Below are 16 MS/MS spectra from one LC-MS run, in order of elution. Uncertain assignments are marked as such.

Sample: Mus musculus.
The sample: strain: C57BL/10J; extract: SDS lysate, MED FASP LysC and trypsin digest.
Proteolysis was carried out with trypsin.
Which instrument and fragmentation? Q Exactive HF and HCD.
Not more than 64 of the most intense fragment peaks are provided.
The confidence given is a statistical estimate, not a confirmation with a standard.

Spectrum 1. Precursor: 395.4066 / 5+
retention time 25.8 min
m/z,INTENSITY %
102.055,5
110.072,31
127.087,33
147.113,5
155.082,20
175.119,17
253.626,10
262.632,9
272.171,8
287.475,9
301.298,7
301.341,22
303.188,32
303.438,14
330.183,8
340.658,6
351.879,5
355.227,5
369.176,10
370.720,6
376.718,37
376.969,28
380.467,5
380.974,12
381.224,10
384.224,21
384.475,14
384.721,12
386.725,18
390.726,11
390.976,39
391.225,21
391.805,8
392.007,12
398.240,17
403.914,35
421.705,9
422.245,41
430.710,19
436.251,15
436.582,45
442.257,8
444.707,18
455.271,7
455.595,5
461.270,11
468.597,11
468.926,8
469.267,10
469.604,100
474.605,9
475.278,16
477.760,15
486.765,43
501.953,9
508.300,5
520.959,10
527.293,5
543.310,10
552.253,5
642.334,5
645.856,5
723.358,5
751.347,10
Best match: EREHQAHLEALARAGER (firm, 99%)
PTMs: none; Share of listed intensity explained: 25%; Cleavages seen: 9 of 16; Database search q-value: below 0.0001; Protein's organism: Mus musculus
Peaks accounted for: 102.055 -> a1+, 110.072 -> imm H, 175.119 -> y1+, 330.183 -> y6++, 340.658 -> b5++, 386.725 -> y7++, 391.805 -> p-H2O^5, 392.007 -> p-H2O^5 iso1, 422.245 -> y8++, 444.707 -> b7++, 477.760 -> y9-H2O++, 486.765 -> y9++, 543.310 -> y10++, 552.253 -> b4+, 642.334 -> y6-NH3+, 723.358 -> a6+, 751.347 -> b6+

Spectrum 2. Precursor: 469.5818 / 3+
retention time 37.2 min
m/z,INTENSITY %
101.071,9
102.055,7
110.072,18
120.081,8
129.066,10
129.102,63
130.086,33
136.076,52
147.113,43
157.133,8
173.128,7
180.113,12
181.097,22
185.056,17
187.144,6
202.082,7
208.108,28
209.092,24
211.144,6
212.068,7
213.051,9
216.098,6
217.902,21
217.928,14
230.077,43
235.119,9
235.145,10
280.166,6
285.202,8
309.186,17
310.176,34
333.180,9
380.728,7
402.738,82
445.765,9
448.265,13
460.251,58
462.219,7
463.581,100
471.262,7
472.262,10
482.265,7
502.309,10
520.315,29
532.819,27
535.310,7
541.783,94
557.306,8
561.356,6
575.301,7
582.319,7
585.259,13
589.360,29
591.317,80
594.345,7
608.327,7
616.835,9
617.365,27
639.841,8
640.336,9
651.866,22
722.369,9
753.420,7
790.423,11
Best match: QPVYDTTIRTGR (good, 90%)
PTMs: none; Share of listed intensity explained: 42%; Cleavages seen: 5 of 11; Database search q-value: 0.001; Protein's organism: Mus musculus
Peaks accounted for: 101.071 -> a1+, 136.076 -> imm Y, 208.108 -> b2-H2O+, 209.092 -> b2-NH3+, 402.738 -> y7++, 460.251 -> y8++, 463.581 -> p-H2O+++, 472.262 -> y4-NH3+, 541.783 -> y9++, 591.317 -> y10++, 639.841 -> y11++

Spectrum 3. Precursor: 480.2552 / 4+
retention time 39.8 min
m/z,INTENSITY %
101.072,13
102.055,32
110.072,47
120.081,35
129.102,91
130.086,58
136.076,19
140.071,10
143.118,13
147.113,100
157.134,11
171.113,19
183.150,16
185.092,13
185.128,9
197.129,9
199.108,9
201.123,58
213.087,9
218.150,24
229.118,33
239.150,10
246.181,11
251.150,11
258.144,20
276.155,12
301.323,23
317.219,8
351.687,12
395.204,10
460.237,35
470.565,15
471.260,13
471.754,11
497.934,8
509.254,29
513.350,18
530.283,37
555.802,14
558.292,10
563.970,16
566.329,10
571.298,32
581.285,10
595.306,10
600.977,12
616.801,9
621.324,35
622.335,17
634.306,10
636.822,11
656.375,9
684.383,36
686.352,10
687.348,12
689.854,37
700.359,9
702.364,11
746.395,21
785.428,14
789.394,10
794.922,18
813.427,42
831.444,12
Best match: VETPLHMAARAGHTEVAK (firm, 99%)
PTMs: none; Share of listed intensity explained: 55%; Cleavages seen: 10 of 17; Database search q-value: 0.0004; Protein's organism: Mus musculus
Peaks accounted for: 102.055 -> imm E, 110.072 -> imm H, 129.102 -> y1-H2O+, 130.086 -> y1-NH3+, 143.118 -> int(VA-CO), 147.113 -> y1+, 171.113 -> int(VA), 199.108 -> int(TP), 201.123 -> a2+, 218.150 -> y2+, 229.118 -> b2+, 251.150 -> int(LH), 317.219 -> y3+, 460.237 -> y13+++, 497.934 -> y14+++, 530.283 -> y15+++, 555.802 -> y11++, 563.970 -> y16+++, 621.324 -> y12++, 686.352 -> b13++, 689.854 -> y13++, 746.395 -> y14++, 794.922 -> y15++

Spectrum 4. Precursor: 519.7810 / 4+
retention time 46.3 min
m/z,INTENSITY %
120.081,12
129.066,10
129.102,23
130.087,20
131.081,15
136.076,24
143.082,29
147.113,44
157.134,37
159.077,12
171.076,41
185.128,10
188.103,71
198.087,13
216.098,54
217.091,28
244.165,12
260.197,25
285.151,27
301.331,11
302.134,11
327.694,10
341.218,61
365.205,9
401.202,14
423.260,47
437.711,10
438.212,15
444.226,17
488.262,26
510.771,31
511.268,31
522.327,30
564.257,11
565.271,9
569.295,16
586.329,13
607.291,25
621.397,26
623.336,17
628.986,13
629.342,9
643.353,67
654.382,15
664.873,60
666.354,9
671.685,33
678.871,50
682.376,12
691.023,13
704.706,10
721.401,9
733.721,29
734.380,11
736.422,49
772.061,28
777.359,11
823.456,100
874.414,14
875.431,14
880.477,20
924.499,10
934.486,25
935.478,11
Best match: ARAALTSARTTANAIYCPPK (good, 90%)
PTMs: none; Share of listed intensity explained: 23%; Cleavages seen: 8 of 19; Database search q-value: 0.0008; Protein's organism: Mus musculus
Peaks accounted for: 129.102 -> y1-H2O+, 130.087 -> y1-NH3+, 136.076 -> imm Y, 147.113 -> y1+, 244.165 -> y2+, 341.218 -> y3+, 444.226 -> y4+, 586.329 -> b12++, 607.291 -> y5+, 643.353 -> b13++, 678.871 -> b14++
Probable co-eluting peptide: NTSDVVYLK (2+, m/z 519.78): 216.098 -> b2+, 260.197 -> y2+, 423.260 -> y3+, 522.327 -> y4+, 621.397 -> y5+, 736.422 -> y6+, 823.456 -> y7+, 924.499 -> y8+

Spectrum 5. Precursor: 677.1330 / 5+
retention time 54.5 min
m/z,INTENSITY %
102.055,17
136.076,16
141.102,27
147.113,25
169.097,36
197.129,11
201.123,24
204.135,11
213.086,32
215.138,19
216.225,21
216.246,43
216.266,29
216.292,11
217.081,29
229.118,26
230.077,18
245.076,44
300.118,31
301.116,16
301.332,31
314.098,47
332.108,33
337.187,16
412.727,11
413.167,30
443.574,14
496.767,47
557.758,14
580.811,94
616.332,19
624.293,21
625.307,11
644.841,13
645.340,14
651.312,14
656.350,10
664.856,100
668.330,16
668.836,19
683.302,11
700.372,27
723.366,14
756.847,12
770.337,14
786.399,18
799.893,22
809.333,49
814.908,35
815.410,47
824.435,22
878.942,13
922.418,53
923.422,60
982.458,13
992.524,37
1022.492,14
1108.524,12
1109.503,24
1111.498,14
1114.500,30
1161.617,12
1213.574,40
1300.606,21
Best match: VEEDEVRDAAVSPDLGAGGDAPAPAPAPAHTRDK (good, 90%)
PTMs: none; Share of listed intensity explained: 48%; Cleavages seen: 16 of 33; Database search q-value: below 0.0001; Protein's organism: Mus musculus
Peaks accounted for: 102.055 -> imm E, 147.113 -> y1+, 201.123 -> a2+, 229.118 -> b2+, 230.077 -> int(GGD), 300.118 -> int(SPD), 301.116 -> int(AGGD), 337.187 -> int(APAP), 412.727 -> y7++, 443.574 -> y13+++, 496.767 -> y9++, 557.758 -> b10++, 580.811 -> y11++, 616.332 -> y12++, 656.350 -> y5+, 664.856 -> y13++, 700.372 -> y14++, 756.847 -> b14++, 786.399 -> y16++, 814.908 -> y17++, 815.410 -> y17++ iso1, 824.435 -> y7+, 878.942 -> y19++, 992.524 -> y9+, 1111.498 -> b23++, 1114.500 -> b10+, 1213.574 -> b11+, 1300.606 -> b12+

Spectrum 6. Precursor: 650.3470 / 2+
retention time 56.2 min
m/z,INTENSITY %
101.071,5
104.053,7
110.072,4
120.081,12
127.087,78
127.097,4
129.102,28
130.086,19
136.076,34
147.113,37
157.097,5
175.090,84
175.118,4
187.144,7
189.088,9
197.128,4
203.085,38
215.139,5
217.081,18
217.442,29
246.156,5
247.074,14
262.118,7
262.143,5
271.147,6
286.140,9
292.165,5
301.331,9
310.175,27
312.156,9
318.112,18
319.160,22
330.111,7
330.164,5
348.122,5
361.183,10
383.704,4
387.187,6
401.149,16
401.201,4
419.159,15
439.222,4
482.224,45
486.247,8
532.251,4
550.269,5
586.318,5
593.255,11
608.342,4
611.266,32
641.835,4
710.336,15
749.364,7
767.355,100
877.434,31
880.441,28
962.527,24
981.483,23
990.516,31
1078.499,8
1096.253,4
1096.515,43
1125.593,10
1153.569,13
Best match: GMFRTVGQLYK (firm, 99%)
PTMs: none; Share of listed intensity explained: 26%; Cleavages seen: 5 of 10; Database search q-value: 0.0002
Peaks accounted for: 101.071 -> imm Q, 104.053 -> imm M, 120.081 -> imm F, 129.102 -> y1-H2O+, 130.086 -> y1-NH3+, 136.076 -> imm Y, 147.113 -> y1+, 292.165 -> y2-H2O+, 310.175 -> y2+, 439.222 -> b8++, 608.342 -> y5+, 641.835 -> p-NH3++, 749.364 -> b7+, 877.434 -> b8+, 962.527 -> a9+, 990.516 -> b9+, 1153.569 -> b10+
Probable co-eluting peptide: AMDTLGVEYGDK (2+, m/z 649.80): 203.085 -> b2+, 318.112 -> b3+, 319.160 -> y3+, 419.159 -> b4+, 482.224 -> y4+, 611.266 -> y5+, 710.336 -> y6+, 767.355 -> y7+, 880.441 -> y8+, 981.483 -> y9+, 1096.515 -> y10+

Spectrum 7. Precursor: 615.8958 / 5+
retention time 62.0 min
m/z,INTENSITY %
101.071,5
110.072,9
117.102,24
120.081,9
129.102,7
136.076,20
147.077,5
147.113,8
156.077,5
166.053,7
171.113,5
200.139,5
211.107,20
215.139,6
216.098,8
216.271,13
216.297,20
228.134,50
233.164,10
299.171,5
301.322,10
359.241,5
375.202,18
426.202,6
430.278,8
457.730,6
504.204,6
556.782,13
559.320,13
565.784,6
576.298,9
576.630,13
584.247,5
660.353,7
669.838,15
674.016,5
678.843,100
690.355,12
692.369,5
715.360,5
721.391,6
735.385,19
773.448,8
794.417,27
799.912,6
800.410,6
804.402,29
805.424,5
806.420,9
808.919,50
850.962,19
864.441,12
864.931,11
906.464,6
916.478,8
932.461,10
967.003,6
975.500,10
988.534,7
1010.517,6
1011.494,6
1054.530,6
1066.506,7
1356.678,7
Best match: SQSSNYGASSSSTMIGFHVADSLRRSNTK (good, 90%)
PTMs: none; Share of listed intensity explained: 19%; Cleavages seen: 9 of 28; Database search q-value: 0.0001; Protein's organism: Mus musculus
Peaks accounted for: 101.071 -> imm Q, 110.072 -> imm H, 120.081 -> imm F, 129.102 -> y1-H2O+, 136.076 -> imm Y, 147.113 -> y1+, 216.098 -> b2+, 504.204 -> b5+, 674.016 -> y18+++, 692.369 -> y12++, 794.417 -> y14++, 850.962 -> y15++, 916.478 -> y16++, 967.003 -> y17++, 1010.517 -> y18++
Probable co-eluting peptide: VQFIPFHSDLGYRHK (3+, m/z 615.32): 228.134 -> b2+, 375.202 -> b3+, 660.353 -> y5+, 975.500 -> y8+, 1356.678 -> y11+

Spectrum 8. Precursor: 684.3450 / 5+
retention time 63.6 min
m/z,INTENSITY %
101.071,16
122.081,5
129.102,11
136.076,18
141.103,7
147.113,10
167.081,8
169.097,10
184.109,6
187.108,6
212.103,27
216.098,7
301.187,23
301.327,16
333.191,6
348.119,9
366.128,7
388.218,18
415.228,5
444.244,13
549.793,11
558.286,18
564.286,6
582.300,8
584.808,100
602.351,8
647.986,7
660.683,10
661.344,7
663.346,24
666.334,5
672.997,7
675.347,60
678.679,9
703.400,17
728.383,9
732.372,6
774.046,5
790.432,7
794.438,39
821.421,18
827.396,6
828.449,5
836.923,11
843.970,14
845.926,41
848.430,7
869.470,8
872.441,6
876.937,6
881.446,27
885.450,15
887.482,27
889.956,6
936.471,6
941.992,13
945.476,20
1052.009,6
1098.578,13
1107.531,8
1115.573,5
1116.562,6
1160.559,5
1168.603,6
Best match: ELEDLVRREHANIDAQSGSQAPNPSTTISPGK (good, 90%)
PTMs: none; Share of listed intensity explained: 37%; Cleavages seen: 11 of 31; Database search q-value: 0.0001; Protein's organism: Mus musculus
Peaks accounted for: 101.071 -> imm Q, 129.102 -> y1-H2O+, 147.113 -> y1+, 187.108 -> y2-NH3+, 301.187 -> y3+, 388.218 -> y4+, 444.244 -> y9++, 549.793 -> y11++, 564.286 -> b14+++, 602.351 -> y6+, 666.334 -> b11-NH3++, 703.400 -> y7+, 774.046 -> b21+++, 790.432 -> y8+, 836.923 -> b14-H2O++, 845.926 -> b14++, 869.470 -> y9-H2O+, 872.441 -> b15-H2O++, 881.446 -> b15++, 887.482 -> y9+, 936.471 -> b16-H2O++, 945.476 -> b16++, 1052.009 -> b19-H2O++, 1098.578 -> y11+, 1160.559 -> b21++

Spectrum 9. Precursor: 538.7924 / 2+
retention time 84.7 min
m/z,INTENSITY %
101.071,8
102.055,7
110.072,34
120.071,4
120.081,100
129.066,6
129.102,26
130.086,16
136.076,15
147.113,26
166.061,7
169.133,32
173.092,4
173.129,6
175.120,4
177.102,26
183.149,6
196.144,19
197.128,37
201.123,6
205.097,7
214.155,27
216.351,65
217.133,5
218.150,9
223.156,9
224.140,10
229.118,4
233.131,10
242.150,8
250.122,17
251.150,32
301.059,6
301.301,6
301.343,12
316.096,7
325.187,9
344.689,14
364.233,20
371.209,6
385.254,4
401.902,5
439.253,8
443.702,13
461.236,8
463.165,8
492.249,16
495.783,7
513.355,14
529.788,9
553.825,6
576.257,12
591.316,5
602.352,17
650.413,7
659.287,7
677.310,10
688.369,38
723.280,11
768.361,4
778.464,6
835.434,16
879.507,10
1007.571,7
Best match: QIFPVLECK (firm, 99%)
PTMs: none; Share of listed intensity explained: 39%; Cleavages seen: 6 of 8; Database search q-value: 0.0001; Protein's organism: Mus musculus
Peaks accounted for: 101.071 -> a1+, 102.055 -> imm E, 120.081 -> imm F, 129.102 -> y1-H2O+, 130.086 -> y1-NH3+, 147.113 -> y1+, 214.155 -> a2+, 224.140 -> b2-H2O+, 242.150 -> b2+, 250.122 -> y2+, 344.689 -> y6++, 371.209 -> b3-H2O+, 439.253 -> int(PVLE), 492.249 -> y4+, 529.788 -> p-H2O++, 591.316 -> y5+, 688.369 -> y6+, 835.434 -> y7+
Probable co-eluting peptide: M[Oxidation]IPCDFLIPVQTQHPIRK (4+, m/z 538.79): 513.355 -> y4+, 650.413 -> y5+, 723.280 -> b6+, 778.464 -> y6+, 1007.571 -> y8+

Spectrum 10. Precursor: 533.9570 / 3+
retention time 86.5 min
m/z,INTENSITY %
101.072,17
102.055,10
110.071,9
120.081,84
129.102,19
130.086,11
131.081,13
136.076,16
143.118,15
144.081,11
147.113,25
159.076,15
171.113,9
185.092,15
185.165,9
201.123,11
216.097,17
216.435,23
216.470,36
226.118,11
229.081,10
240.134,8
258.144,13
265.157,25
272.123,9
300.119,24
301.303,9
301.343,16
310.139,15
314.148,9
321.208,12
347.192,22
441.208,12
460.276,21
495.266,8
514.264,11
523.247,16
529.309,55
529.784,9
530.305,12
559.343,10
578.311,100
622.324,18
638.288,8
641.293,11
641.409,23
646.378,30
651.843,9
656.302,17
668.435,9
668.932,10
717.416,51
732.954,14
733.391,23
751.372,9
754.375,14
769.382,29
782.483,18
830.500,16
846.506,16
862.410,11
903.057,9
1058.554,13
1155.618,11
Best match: IPSFPPDLGFPERK (firm, 98%)
PTMs: none; Share of listed intensity explained: 37%; Cleavages seen: 7 of 13; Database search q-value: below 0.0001; Protein's organism: Mus musculus
Peaks accounted for: 102.055 -> imm E, 120.081 -> imm F, 129.102 -> y1-H2O+, 130.086 -> y1-NH3+, 147.113 -> y1+, 265.157 -> y4++, 310.139 -> int(PPD), 529.309 -> y4+, 529.784 -> y9++, 578.311 -> y10++, 641.293 -> int(PSFPPD), 651.843 -> y11++, 733.391 -> y6+, 754.375 -> b7+, 1058.554 -> y9+, 1155.618 -> y10+

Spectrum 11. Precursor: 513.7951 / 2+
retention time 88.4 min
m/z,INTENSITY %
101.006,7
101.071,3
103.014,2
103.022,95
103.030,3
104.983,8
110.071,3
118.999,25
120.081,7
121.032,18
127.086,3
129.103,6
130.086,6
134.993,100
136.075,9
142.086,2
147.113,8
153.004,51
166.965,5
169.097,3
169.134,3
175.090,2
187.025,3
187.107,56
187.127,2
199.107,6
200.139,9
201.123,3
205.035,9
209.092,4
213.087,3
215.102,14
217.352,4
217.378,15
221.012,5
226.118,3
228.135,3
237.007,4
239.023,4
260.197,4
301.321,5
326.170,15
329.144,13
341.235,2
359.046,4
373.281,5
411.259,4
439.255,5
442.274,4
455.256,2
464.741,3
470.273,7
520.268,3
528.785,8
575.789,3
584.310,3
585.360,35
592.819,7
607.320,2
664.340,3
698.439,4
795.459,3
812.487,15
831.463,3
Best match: DVNIPDLIK (firm, 99%)
PTMs: none; Share of listed intensity explained: 28%; Cleavages seen: 6 of 8; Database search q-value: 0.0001; Protein's organism: Mus musculus
Peaks accounted for: 129.103 -> y1-H2O+, 130.086 -> y1-NH3+, 147.113 -> y1+, 187.107 -> a2+, 215.102 -> b2+, 260.197 -> y2+, 326.170 -> int(IPD), 329.144 -> b3+, 373.281 -> y3+, 439.255 -> int(IPDL), 585.360 -> y5+, 698.439 -> y6+, 795.459 -> y7-NH3+, 812.487 -> y7+

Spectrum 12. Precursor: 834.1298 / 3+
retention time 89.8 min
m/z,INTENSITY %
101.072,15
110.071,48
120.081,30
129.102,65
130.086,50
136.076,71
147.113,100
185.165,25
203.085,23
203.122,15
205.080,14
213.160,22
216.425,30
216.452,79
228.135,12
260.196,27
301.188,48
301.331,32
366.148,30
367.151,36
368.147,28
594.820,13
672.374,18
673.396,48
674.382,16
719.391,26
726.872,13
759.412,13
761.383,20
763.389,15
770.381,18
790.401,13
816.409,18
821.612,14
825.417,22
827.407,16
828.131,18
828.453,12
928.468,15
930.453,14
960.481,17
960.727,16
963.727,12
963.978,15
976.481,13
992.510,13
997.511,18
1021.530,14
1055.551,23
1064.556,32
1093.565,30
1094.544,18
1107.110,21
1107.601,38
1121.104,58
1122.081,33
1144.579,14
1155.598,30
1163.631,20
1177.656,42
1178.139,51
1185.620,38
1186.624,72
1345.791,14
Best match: VIRLQEEEGTPFTAIREASLLK (tentative, 60%)
Peaks accounted for: 101.072 -> imm Q, 120.081 -> imm F, 129.102 -> y1-H2O+, 130.086 -> y1-NH3+, 147.113 -> y1+, 185.165 -> a2+, 213.160 -> b2+, 260.196 -> y2+, 673.396 -> y12++, 828.131 -> p-H2O+++, 828.453 -> p-NH3+++, 1055.551 -> b19-H2O++, 1064.556 -> b19++, 1121.104 -> b20++, 1155.598 -> b10+, 1177.656 -> b21++, 1345.791 -> y12+

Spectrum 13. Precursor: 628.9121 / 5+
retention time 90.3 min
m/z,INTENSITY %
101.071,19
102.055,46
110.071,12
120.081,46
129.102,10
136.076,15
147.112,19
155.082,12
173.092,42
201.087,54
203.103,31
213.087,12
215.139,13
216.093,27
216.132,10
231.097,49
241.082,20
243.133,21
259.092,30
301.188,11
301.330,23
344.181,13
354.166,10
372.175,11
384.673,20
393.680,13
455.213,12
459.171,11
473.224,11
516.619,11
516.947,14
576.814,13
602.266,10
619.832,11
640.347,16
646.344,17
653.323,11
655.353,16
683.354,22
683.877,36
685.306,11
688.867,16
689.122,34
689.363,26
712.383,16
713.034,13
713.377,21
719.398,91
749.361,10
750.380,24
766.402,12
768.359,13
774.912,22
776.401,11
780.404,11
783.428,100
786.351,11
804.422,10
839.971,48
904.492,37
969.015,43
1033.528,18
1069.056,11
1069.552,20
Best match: TELEETTAEAEEEIQALTAHRDEIQRK (firm, 99%)
PTMs: none; Share of listed intensity explained: 69%; Cleavages seen: 14 of 26; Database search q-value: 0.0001; Protein's organism: Mus musculus
Peaks accounted for: 101.071 -> imm Q, 102.055 -> imm E, 110.071 -> imm H, 129.102 -> y1-H2O+, 147.112 -> y1+, 155.082 -> int(TA-H2O), 173.092 -> int(TA), 201.087 -> int(AE), 203.103 -> a2+, 213.087 -> b2-H2O+, 215.139 -> int(LT), 231.097 -> b2+, 241.082 -> int(EE-H2O), 243.133 -> int(EL), 259.092 -> int(EE), 344.181 -> b3+, 354.166 -> int(ELE-H2O), 372.175 -> int(ELE), 455.213 -> b4-H2O+, 459.171 -> int(EAEE), 473.224 -> b4+, 576.814 -> y9++, 602.266 -> b5+, 646.344 -> y16+++, 683.877 -> y11++, 685.306 -> b6-H2O+, 689.363 -> y17+++, 713.034 -> y18+++, 719.398 -> y12++, 774.912 -> y13-NH3++, 783.428 -> y13++, 786.351 -> b7-H2O+, 839.971 -> y14++, 904.492 -> y15++, 969.015 -> y16++, 1033.528 -> y17++, 1069.056 -> y18++, 1069.552 -> y18++ iso1

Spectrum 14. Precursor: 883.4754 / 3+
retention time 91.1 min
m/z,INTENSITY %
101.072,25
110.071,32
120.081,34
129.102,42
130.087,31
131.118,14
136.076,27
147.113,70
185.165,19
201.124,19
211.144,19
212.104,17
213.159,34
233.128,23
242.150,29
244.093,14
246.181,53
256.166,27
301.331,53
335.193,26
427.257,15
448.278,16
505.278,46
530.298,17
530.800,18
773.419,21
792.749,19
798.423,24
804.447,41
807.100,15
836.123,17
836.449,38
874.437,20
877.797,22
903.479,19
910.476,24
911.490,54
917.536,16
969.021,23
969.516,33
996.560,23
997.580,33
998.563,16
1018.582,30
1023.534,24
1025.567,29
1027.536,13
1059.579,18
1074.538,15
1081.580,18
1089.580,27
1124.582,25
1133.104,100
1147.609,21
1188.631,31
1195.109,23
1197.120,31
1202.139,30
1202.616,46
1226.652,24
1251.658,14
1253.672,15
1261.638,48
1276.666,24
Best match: AAIQSQLDGVRTGLSQLHNALNDVK (good, 90%)
PTMs: none; Share of listed intensity explained: 45%; Cleavages seen: 11 of 24; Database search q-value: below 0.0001; Protein's organism: Mus musculus
Peaks accounted for: 101.072 -> imm Q, 110.071 -> imm H, 129.102 -> y1-H2O+, 130.087 -> y1-NH3+, 147.113 -> y1+, 246.181 -> y2+, 256.166 -> b3+, 773.419 -> y7+, 798.423 -> y22+++, 836.123 -> y23+++, 877.797 -> p-NH3+++, 910.476 -> y8+, 911.490 -> y17++, 969.021 -> y18++, 969.516 -> y18++ iso1, 1025.567 -> y19++, 1089.580 -> y20++, 1124.582 -> y21-NH3++, 1133.104 -> y21++, 1188.631 -> y22-NH3++, 1197.120 -> y22++, 1202.139 -> b23++, 1251.658 -> b24++, 1253.672 -> y23++

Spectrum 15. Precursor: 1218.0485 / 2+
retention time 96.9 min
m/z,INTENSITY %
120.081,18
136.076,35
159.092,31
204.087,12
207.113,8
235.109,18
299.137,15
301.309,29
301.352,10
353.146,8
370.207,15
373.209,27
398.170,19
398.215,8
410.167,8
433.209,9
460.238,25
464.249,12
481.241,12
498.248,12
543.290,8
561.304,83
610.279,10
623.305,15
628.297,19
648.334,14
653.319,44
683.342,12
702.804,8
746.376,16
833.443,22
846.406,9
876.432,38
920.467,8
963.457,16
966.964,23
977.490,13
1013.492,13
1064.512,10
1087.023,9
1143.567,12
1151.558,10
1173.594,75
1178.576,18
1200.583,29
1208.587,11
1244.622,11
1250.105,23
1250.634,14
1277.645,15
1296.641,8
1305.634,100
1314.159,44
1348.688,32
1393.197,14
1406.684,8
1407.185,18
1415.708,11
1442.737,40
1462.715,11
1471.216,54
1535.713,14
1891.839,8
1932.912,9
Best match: YAYFNGCSSPTAPLSPMSPPGYK (good, 90%)
PTMs: none; Share of listed intensity explained: 30%; Cleavages seen: 10 of 22; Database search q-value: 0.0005; Protein's organism: Mus musculus
Peaks accounted for: 120.081 -> imm F, 136.076 -> imm Y, 207.113 -> a2+, 235.109 -> b2+, 398.170 -> b3+, 464.249 -> y4+, 561.304 -> y5+, 648.334 -> y6+, 876.432 -> y8+, 963.457 -> y9+, 1173.594 -> y11+, 1244.622 -> y12+, 1442.737 -> y14+

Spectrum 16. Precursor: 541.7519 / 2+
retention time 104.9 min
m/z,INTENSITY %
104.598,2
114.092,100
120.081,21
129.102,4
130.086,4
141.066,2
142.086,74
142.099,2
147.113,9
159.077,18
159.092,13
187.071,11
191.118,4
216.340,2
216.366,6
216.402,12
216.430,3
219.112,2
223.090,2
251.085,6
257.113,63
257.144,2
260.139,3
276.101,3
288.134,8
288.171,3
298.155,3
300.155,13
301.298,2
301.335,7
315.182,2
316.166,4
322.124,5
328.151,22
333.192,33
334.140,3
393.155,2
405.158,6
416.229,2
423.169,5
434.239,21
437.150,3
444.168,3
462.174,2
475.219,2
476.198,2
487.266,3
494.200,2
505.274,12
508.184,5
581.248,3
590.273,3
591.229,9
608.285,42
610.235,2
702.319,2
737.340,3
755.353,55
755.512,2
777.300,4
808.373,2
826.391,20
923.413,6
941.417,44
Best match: [Acetyl]-VDAFCATWK (firm, 99%)
PTMs: acetylation on the N-terminus; Share of listed intensity explained: 88%; Cleavages seen: 8 of 8; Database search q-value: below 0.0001; Protein's organism: Mus musculus
Peaks accounted for: 114.092 -> a1+, 120.081 -> imm F, 129.102 -> y1-H2O+, 130.086 -> y1-NH3+, 142.086 -> b1+, 147.113 -> y1+, 159.077 -> int(DA-CO), 159.092 -> imm W, 187.071 -> int(DA), 191.118 -> int(AF-CO), 219.112 -> int(AF), 223.090 -> int(FC-CO), 251.085 -> int(FC), 257.113 -> b2+, 260.139 -> int(TW-CO), 276.101 -> int(CAT), 288.134 -> int(TW), 300.155 -> a3+, 315.182 -> y2-H2O+, 316.166 -> y2-NH3+, 322.124 -> int(AFC), 328.151 -> b3+, 333.192 -> y2+, 334.140 -> int(DAF), 416.229 -> y3-H2O+, 423.169 -> int(FCAT), 434.239 -> y3+, 437.150 -> int(DAFC), 475.219 -> b4+, 487.266 -> y4-H2O+, 505.274 -> y4+, 590.273 -> y5-H2O+, 608.285 -> y5+, 737.340 -> y6-H2O+, 755.353 -> y6+, 808.373 -> y7-H2O+, 826.391 -> y7+, 923.413 -> y8-H2O+, 941.417 -> y8+